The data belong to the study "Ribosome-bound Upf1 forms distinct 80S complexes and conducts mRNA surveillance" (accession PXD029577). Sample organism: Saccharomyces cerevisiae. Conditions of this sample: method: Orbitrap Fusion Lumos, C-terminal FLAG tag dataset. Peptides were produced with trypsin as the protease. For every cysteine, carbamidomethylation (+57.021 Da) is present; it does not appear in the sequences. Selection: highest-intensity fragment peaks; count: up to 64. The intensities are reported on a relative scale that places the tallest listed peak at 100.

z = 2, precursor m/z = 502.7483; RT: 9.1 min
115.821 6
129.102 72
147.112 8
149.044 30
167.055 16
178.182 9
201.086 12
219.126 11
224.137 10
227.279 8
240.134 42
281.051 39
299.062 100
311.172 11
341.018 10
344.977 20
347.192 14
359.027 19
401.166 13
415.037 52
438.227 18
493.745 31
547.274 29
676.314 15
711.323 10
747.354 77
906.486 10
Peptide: EKAEAEAEK
Probability correct: 99%
Modified residues: none
Molecular formula: C41H69N11O18
Mass error: -0.2 ppm
Matched intensity: 49%
Cleavages seen: 6 of 8
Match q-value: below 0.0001
Labelled peaks:
y7	747.354
y1-H2O	129.102
b2-H2O	240.134
precursor-H2O++	493.745
y5	547.274
y8++	438.227
y6	676.314
y3	347.192
AEAE internal	401.166
b3-H2O	311.172
b7-H2O	711.323
y1	147.112